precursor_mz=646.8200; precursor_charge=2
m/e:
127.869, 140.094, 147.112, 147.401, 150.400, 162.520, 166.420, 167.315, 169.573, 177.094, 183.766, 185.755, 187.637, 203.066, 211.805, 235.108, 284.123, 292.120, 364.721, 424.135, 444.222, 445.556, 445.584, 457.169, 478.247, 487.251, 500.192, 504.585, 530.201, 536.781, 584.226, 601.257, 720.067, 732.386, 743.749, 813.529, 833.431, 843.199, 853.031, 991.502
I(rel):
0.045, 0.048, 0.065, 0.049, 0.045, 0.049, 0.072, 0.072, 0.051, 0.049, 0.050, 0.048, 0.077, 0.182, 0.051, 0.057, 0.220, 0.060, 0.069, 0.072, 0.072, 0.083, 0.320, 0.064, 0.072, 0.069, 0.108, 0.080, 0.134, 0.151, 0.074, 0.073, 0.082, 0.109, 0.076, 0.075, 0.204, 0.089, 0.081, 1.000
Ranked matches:
  DSVGTTGNSDVLK [0.90]
Modified residues: none | Elemental formula: C52H89N15O23 | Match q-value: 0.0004
Fragment ions: y10 991.502, b3-H2O 284.123, y8 833.431, b2 203.066, y11-H2O^2+ 536.781, y7 732.386, y10-H2O^2+ 487.251, y1 147.112

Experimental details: Origin (species): Arabidopsis thaliana. Sample conditions: strain: Col-0; extract: anti-YFP co-immunoprecipitate. Peptides were generated by digestion with trypsin. Source instrument: Q Exactive. Processing: isotope clusters collapsed and converted to charge 1; other peaks left as measured.